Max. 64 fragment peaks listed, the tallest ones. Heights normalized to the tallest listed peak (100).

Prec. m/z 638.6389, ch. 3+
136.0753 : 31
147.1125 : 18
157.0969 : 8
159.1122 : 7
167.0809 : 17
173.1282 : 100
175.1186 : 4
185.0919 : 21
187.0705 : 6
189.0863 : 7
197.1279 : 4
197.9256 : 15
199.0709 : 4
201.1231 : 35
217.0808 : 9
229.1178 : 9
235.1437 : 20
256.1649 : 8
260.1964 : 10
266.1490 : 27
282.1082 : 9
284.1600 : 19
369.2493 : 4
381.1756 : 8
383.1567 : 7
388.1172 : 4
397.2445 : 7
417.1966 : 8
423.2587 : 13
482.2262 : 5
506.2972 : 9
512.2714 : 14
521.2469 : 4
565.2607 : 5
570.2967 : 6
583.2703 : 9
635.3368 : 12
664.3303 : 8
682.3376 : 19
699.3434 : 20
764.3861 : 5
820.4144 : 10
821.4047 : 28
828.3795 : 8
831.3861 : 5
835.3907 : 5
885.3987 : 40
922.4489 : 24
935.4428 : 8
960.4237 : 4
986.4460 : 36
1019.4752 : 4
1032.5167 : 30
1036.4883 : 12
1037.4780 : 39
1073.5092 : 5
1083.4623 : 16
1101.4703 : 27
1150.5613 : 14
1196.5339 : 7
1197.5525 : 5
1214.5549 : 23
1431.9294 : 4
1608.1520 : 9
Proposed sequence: SLTDPSVLDTGEEM[Oxidation]YIK, probability 0.99
Monoisotopic mass: 1912.8976 Da
Bond coverage: 11 of 16
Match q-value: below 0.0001
Species: Schistosoma mansoni
Residues the ladder does not order: S1-L2, T3-D4, P5-V7
Peak assignments: 173.1282 (a2); 885.3987 (y7); 1037.4780 (y9-CH4SO); 986.4460 (y8); 201.1231 (b2); 136.0753 (immonium Y); 821.4047 (y7-CH4SO); 1101.4703 (y9); 922.4489 (y8-CH4SO); 1214.5549 (y10); 185.0919 (int PS); 284.1600 (b3-H2O); 682.3376 (b7-H2O); 147.1125 (y1); 167.0809 (int PS-H2O); 1083.4623 (y9-H2O); 512.2714 (int PSVLD); 1150.5613 (y10-CH4SO); 423.2587 (y3); 635.3368 (y5-CH4SO); 260.1964 (y2); 506.2972 (y4-CH4SO); 217.0808 (int TD); 583.2703 (b6-H2O); 229.1178 (int LD); 157.0969 (int PS-CO); 417.1966 (b4); 828.3795 (y6); 397.2445 (int PSVL); 189.0863 (int TD-CO); 187.0705 (int GE); 570.2967 (y4); 1197.5525 (b12-H2O); 199.0709 (int TD-H2O)

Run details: organism=Schistosoma mansoni. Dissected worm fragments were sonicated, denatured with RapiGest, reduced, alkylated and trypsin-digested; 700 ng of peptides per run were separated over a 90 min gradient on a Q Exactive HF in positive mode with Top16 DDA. Peptides were produced with trypsin as the protease. Note that the instrument was Q Exactive HF.